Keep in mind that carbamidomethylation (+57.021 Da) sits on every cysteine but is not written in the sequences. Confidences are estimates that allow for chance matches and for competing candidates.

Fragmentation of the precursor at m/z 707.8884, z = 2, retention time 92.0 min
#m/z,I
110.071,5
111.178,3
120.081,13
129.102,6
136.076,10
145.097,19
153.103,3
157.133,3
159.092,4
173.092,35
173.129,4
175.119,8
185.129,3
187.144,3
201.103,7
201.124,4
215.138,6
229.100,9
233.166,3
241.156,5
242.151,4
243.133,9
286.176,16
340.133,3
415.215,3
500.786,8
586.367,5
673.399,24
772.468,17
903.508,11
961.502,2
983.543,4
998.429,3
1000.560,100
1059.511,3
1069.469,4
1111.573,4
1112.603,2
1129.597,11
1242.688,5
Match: TALQ(deam)PMVSALNIR
Estimated confidence: 99%
Alternatives: -
Mods: deamidation on Q4
Formula: C61H107N17O19S
Precursor error: -1.9 ppm
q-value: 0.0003
Source protein: Uromodulin (UMOD, P07911)
Protein positions: 437-449
Peak annotations: [(1000.56, "y9"), (173.09, "b2"), (673.40, "y6"), (145.10, "a2"), (772.47, "y7"), (286.18, "b3"), (903.51, "y8"), (1129.60, "y10"), (229.10, "int. PM"), (243.13, "int. LQ(deam)"), (175.12, "y1"), (500.79, "y9²⁺"), (215.14, "int. LQ(deam)-CO"), (1242.69, "y11"), (586.37, "y5"), (983.54, "y9-NH3"), (185.13, "int. AL"), (157.13, "int. AL-CO"), (415.22, "b4")]

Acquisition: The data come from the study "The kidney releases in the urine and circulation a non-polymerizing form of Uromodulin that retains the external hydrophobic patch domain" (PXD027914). Organism: Homo sapiens. Conditions of this sample: material: urine; method: Orbitrap Exploris 480, FAIMS 3 compensation voltages, 180 min gradient. Proteins were cut into peptides with trypsin. The peptide ions were fragmented by HCD.